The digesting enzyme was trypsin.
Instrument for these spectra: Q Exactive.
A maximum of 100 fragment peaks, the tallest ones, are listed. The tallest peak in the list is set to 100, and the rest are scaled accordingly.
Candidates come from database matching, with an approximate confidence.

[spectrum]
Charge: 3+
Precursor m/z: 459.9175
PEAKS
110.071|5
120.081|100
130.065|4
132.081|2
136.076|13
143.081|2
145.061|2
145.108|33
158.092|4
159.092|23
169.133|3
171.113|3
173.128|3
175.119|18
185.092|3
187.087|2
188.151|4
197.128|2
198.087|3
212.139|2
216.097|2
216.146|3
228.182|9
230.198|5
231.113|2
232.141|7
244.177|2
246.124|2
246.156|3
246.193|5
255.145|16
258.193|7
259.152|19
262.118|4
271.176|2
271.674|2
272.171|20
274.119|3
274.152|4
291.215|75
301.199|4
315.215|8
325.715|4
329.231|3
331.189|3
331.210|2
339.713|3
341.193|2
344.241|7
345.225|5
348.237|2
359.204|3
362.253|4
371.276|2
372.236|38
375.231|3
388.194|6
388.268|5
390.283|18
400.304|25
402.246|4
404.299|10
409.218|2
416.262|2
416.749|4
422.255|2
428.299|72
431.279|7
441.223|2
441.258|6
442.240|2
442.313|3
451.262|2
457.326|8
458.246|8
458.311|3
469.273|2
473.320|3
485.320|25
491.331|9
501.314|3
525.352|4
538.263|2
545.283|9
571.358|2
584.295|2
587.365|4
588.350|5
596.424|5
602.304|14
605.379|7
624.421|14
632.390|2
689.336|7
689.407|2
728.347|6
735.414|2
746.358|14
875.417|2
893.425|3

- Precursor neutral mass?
  From (m/z − 1.00728) × 3 we get 1376.731 Da.

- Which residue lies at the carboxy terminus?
  Arginine [R].

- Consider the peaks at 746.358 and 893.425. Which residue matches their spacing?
  The peaks are 147.067 apart, matching phenylalanine (F) with residue mass 147.068.

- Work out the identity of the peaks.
  y1 (175.12), y2 (272.17), y3 (458.25), y4 (545.28), y5 (602.30), y6 (689.34), y7 (746.36), y8 (893.43), b1 (259.15), b2 (372.24), b3 (485.32), b4 (632.39), b5 (689.41), y1-NH3 (158.09), y2-NH3 (255.15), y3-NH3 (441.22), y5-H2O (584.30), y7-H2O (728.35), y8-H2O (875.42), a2 (344.24), a3 (457.33), int(GS) (145.06), int(SW-CO) (246.12), int(SW) (274.12), imm. F (120.08), imm. W (159.09), cleaved tag (145.11)

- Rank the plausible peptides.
  [iTRAQ4plex]-NLLFGSGSWPR
Reliability: 99%